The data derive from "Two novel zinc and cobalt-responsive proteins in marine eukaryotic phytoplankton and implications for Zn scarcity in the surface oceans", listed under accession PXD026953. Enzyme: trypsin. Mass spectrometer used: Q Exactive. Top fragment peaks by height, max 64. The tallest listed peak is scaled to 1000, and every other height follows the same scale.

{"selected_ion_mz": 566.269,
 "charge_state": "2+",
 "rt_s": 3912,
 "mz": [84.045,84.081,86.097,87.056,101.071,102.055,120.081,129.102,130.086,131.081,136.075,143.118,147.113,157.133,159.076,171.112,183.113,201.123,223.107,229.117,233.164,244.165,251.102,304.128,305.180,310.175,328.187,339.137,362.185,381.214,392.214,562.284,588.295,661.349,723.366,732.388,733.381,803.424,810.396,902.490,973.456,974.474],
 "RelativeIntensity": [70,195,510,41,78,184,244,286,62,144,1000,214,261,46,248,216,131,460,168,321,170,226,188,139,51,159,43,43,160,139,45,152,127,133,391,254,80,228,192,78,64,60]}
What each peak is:
imm K-NH3 84.081
imm F 120.081
y1-H2O 129.102
y1-NH3 130.086
a2 131.081
imm Y 136.075
y1 147.113
b2 159.076
b3-H2O 304.128
y3 305.180
y7^2 362.185
y4 392.214
y7 723.366
y8 810.396
y9 973.456
Possible sequences:
1) ASYSPSFSASK, firm, 99%
PTMs: none | Elemental formula: C50H74N12O18 | Theoretical neutral mass: 1130.5244 Da | Matched intensity: 44% | Bonds covered: 6 of 10 | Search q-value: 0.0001 | Protein: Uncharacterized protein (THAPSDRAFT_bd258, B8LEE8)